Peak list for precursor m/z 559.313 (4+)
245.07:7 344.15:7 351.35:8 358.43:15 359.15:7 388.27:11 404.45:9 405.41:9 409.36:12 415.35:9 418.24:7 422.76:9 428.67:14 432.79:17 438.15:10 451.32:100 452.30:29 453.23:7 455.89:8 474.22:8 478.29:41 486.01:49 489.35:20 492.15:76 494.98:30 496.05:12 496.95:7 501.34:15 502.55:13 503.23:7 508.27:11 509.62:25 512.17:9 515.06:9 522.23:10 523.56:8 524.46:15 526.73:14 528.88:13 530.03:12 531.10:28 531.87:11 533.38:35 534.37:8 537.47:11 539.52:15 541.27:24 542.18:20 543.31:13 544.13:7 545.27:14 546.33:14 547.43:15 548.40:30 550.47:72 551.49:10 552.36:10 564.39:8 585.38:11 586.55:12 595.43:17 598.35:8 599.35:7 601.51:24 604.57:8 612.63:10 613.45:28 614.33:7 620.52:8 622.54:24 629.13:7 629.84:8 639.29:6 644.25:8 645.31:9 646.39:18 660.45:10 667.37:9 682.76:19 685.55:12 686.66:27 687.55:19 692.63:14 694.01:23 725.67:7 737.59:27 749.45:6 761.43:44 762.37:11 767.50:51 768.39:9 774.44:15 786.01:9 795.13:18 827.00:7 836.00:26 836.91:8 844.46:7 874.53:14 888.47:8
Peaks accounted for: 451.32 -> y1+, 564.39 -> y2+, 351.35 -> y3++, 622.54 -> y7++, 737.59 -> y9++, 492.15 -> y9+++, 795.13 -> y10++, 418.24 -> b1+, 533.38 -> b2+, 646.39 -> b3+, 761.43 -> b4+, 767.50 -> b10++, 836.00 -> b11++, 844.46 -> b5-H2O+, 452.30 -> y1+ 13C, 534.37 -> b2+ 13C, 762.37 -> b4+ 13C
Interpretation: [TMTpro]-IDLDTEEHIYHLK[TMTpro]
Estimated probability: 0.99
Next best: none found
Modified residues: a TMTpro tag on the N-terminus and a TMTpro tag on K13
Elemental formula: C89[13C]14H162N20[15N]4O30
Calculated monoisotopic mass: 2233.2240 Da
Explained intensity: 30%
Backbone bonds with an ion: 8 of 12
Stretches of unproven order: T5-E6, E7-Y10

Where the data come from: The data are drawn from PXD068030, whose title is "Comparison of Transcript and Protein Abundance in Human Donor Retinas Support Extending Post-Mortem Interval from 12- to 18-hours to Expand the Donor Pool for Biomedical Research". The sample was taken from Homo sapiens. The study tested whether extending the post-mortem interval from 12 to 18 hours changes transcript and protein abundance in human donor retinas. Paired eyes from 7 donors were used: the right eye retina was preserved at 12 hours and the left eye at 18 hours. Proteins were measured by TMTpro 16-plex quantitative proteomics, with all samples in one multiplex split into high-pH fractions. Recorded for this sample: material: retina (macular punch inferior to fovea); mixed in multiplex: post-mortem interval 12 h and 18 h, 7 donors; fraction: high pH fraction 26% acetonitrile. The digestion used trypsin. Instrument used: Orbitrap Eclipse. Fragmentation used: CID. Low-resolution MS/MS; allow 0.5 m/z on fragment masses.